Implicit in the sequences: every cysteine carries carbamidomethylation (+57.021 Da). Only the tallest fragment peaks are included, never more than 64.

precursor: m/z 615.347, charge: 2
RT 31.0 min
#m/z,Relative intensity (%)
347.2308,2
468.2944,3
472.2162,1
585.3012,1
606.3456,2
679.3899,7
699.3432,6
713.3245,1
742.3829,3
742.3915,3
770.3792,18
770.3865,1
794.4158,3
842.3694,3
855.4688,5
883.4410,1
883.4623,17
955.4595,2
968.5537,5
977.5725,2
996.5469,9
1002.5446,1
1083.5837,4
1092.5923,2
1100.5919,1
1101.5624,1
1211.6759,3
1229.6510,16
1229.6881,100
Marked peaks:
- 347.23: y3 +ISK
- 1002.54: y9
- 472.22: b4
- 585.30: b5 +L
- 699.34: b6 +N
- 770.38: b7 +A
- 883.46: b8 +L
- 996.55: b9 +I
- 1083.58: b10 +S
- 742.38: a7
- 855.47: a8
- 968.55: a9
- 606.35: precursor-H2O++
- 1229.69: precursor
Putative IDs:
1. ARDELNALISK (near certain)
Chemical formula: C52H92N16O18
Explained intensity: 78%
Backbone bonds with an ion: 8 of 10
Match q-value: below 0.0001
Observed mass: 1228.679 Da
Stretches of unproven order: A1-R2, D3-E4

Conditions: Derived from Chryseobacterium nematophagum. Experimental condition: material: culture supernatant (secreted proteins); time: overnight culture; extract: TCA precipitation. Peptides were generated by digestion with trypsin. The spectra were recorded on timsTOF HT.